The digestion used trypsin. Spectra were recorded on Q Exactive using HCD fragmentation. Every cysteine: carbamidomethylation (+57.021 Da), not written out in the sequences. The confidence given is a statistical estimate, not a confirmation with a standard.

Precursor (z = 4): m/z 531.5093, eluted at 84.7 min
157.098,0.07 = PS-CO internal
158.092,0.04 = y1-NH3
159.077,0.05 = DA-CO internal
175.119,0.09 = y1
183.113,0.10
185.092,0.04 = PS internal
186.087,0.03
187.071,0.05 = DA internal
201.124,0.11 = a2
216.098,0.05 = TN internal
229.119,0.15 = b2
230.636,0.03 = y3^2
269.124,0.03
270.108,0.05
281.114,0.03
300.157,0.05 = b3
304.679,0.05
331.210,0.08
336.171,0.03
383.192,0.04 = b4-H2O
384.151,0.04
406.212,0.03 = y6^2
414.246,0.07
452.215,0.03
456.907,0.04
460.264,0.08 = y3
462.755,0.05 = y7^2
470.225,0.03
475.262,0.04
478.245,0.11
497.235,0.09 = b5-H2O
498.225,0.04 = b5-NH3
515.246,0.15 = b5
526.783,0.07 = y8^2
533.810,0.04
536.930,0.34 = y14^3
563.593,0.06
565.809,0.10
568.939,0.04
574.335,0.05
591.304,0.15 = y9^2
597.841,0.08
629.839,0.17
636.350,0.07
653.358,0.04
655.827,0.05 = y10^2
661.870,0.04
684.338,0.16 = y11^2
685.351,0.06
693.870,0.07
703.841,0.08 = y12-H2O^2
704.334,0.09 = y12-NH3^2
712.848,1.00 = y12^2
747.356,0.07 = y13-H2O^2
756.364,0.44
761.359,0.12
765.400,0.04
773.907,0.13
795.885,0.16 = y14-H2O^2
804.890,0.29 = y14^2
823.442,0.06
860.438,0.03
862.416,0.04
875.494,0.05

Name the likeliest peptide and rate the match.
LDATNPSGGEEQIHVDRER
Estimated confidence: 0.99